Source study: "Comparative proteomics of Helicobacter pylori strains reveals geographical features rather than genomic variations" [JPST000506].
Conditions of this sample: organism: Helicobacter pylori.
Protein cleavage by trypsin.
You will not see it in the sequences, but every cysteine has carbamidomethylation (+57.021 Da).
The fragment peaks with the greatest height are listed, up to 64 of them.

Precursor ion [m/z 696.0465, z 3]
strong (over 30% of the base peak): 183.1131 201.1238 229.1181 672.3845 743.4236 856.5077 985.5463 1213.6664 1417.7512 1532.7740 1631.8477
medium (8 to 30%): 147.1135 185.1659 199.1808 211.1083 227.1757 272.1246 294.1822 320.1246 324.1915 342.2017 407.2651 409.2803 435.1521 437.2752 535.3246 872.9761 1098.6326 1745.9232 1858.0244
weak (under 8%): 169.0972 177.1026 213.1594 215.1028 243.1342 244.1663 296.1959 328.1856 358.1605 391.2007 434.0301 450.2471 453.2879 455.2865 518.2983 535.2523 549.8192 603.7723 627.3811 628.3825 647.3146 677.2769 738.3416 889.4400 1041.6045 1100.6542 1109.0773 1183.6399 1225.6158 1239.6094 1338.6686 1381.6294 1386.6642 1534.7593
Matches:
1. EVLIVDGFDLELAHQLFK (99%)
Elemental formula: C98H152N22O28 | Calculated monoisotopic mass: 2085.1146 Da | Error: +1.5 ppm | Share of listed intensity explained: 87% | Source protein: Polyamine aminopropyltransferase (speE, O25503) | Protein's organism: Helicobacter pylori | Measured neutral mass: 2085.118 Da
Fragment assignments: y1 at 147.1135, y2 at 294.1822, y3 at 407.2651, y4 at 535.3246, y5 at 672.3845, y6 at 743.4236, y7 at 856.5077, y8 at 985.5463, y9 at 1098.6326, y9^2+ at 549.8192, y10 at 1213.6664, y12 at 1417.7512, y13 at 1532.7740, y14 at 1631.8477, y15^2+ at 872.9761, y16 at 1858.0244, b2 at 229.1181, b3 at 342.2017, b4 at 455.2865, y4-NH3 at 518.2983, y5-NH3^2+ at 328.1856, b2-H2O at 211.1083, b3-H2O at 324.1915, b4-H2O at 437.2752, a2 at 201.1238, internal-VL-CO at 185.1659, internal-LI-CO at 199.1808, internal-VL at 213.1594, internal-VD at 215.1028, internal-LI at 227.1757, internal-LE at 243.1342, internal-VDG at 272.1246, internal-DGF at 320.1246, internal-DLE at 358.1605, internal-DGFD at 435.1521, internal-LAHQ at 450.2471